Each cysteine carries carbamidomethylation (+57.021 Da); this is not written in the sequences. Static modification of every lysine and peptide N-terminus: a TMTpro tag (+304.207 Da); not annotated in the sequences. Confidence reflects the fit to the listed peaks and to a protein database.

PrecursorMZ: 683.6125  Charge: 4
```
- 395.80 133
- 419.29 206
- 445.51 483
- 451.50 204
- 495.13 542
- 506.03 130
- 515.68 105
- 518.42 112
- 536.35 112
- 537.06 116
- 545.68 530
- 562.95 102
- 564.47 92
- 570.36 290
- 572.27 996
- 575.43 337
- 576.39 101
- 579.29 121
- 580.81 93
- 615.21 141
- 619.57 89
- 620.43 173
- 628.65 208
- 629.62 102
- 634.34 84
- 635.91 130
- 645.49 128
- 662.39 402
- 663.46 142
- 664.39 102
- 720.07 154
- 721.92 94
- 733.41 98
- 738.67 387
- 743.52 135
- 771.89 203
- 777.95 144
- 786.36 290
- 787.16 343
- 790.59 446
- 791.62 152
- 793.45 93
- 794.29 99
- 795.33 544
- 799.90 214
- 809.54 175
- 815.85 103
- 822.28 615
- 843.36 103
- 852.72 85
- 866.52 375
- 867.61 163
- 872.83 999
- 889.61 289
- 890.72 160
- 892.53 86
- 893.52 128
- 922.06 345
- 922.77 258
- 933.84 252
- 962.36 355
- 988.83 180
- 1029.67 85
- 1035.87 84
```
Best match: TVDIGVVTAEDALNYGFSGVMLR (prob. 0.99)
Formula: C115[13C]7H196N28[15N]2O38S; Calculated mass: 2730.4223 Da; Bonds covered: 16 of 22; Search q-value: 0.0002; Source protein: NADH dehydrogenase [ubiquinone] iron-sulfur protein 2, mitochondrial (Ndufs2, Q91WD5); Precursor neutral mass: 2730.421 Da; Residues the ladder does not order: T1-D3, A9-E10, D11-A12, M21-R23
Identified fragments: 872.83 = y16^2; 822.28 = y15^2; 795.33 = b13^2; 790.59 = b5; 662.39 = y6; 738.67 = b12^2; 866.52 = y8; 962.36 = b16^2; 922.06 = y17^2; 575.43 = y5; 889.61 = b6; 933.84 = b15^2; 419.29 = y3; 809.54 = y7; 620.43 = b3; 867.61 = y8+i; 890.72 = b6+i; 791.62 = b5+i; 663.46 = y6+i; 518.42 = y4; 576.39 = y5+i; 733.41 = b4; 721.92 = y13^2; 1029.67 = y9; 1035.87 = b17^2

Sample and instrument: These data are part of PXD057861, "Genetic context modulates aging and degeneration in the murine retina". Derived from Mus musculus. Sample details: material: retina; mixed conditions: nine mouse strains at 4, 12 and 18 months, both sexes, plus pooled carrier channel. The protein sample was treated with trypsin for digestion. These are CID spectra acquired on Orbitrap Eclipse. Low-resolution MS/MS; allow 0.5 m/z on fragment masses.